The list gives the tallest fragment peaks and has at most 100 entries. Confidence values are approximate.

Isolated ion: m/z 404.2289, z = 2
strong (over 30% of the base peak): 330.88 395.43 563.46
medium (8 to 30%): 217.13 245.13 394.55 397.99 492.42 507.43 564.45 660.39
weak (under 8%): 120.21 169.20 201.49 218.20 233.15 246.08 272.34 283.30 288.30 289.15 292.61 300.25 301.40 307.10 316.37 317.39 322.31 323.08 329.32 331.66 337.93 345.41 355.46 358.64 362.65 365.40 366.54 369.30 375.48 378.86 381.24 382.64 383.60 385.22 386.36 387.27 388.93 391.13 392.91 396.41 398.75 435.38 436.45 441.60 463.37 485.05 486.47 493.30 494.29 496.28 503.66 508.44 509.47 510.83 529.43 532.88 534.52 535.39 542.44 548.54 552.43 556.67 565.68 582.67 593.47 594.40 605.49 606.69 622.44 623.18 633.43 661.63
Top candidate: FPAGLFR (confidence 99%)
Precursor error: -0.8 ppm
Cleavages seen: 5 of 6
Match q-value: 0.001
From protein: phenylalanine--tRNA ligase (SELMODRAFT_165422, D8QUH7)
Residues the ladder does not order: G4-L5
Fragment annotation:
  322.31 y2
  492.42 y4
  563.46 y5
  660.39 y6
  330.88 y6^2
  245.13 b2
  316.37 b3
  633.43 b6
  217.13 a2
  288.30 a3
  605.49 a6
  395.43 p-H2O^2
  493.30 y4 13C
  564.45 y5 13C

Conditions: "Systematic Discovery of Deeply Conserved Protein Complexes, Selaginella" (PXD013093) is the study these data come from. The sample was taken from Selaginella moellendorffii. Conditions of this sample: run type: fraction series; material: green tissue; extract: native protein extract, size exclusion chromatography; fraction: SEC fraction 20. Cleaved with trypsin. The instrument was Orbitrap Fusion Lumos. MS2 resolution: low (0.5 m/z tolerance).